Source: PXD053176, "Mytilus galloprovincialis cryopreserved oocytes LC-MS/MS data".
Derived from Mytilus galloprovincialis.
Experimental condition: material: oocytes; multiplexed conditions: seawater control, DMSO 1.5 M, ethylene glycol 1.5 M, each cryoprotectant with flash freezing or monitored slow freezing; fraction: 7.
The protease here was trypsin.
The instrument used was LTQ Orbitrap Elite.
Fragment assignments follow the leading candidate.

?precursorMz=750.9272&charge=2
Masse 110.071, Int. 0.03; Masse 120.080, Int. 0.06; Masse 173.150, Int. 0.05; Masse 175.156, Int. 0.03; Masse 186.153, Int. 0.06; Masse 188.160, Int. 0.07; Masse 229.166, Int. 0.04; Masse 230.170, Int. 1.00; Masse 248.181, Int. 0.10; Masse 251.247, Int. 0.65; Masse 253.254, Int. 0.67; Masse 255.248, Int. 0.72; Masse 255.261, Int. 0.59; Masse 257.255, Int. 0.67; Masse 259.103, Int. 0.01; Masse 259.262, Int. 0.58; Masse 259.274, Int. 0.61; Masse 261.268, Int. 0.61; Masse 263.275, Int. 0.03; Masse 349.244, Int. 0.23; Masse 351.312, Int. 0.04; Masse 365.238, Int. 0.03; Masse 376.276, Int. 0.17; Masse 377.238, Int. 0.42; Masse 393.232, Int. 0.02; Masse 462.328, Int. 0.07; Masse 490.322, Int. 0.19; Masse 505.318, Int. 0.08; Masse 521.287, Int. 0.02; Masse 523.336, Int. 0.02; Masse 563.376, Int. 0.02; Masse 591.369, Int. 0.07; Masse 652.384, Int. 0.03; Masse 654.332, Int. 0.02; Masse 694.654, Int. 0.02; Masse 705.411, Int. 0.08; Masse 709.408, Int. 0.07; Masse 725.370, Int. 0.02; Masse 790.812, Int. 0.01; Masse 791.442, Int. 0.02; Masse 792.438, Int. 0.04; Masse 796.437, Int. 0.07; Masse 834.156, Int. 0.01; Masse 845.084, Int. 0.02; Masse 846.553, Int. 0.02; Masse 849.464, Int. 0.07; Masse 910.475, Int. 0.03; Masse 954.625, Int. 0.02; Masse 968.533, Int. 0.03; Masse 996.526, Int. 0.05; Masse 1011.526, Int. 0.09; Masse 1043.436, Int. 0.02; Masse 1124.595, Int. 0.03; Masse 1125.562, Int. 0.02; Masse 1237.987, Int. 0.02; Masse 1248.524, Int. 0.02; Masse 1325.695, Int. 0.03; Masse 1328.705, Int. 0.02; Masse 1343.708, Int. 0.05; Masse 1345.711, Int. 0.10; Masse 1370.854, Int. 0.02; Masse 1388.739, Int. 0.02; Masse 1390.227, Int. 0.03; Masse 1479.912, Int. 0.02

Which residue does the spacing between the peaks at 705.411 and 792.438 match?
A difference of 87.027 is observed; it matches serine (S), residue mass 87.032.

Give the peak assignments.
376.276	y1 +K[TMT6plex]
505.318	y2 +E
652.384	y3 +F
709.408	y4 +G
796.437	y5 +S
910.475	y6 +N
1011.526	y7 +T
1124.595	y8 +I
377.238	b1 +[TMT6plex]-F
490.322	b2 +I
591.369	b3 +T
705.411	b4 +N
792.438	b5 +S
849.464	b6 +G
996.526	b7 +F
1125.562	b8 +E
349.244	a1
462.328	a2
563.376	a3
968.533	a7
259.103	internal NSG
120.080	F immonium
230.170	tag ion

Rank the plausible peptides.
[TMT6plex]-FITNSGFEK[TMT6plex]
Assignment confidence: 99%
Other contenders: none

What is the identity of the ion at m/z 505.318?
At m/z 505.318 the ion is y2, which denotes the last 2 residues (EK), charge 1+.

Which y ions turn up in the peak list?
y1, y2, y3, y4, y5, y6, y7 and y8.

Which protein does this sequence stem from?
Uncharacterized protein (MGAL_10B087231, A0A8B6E4C1), residues 40 to 48.

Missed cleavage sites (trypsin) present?
The peptide contains none.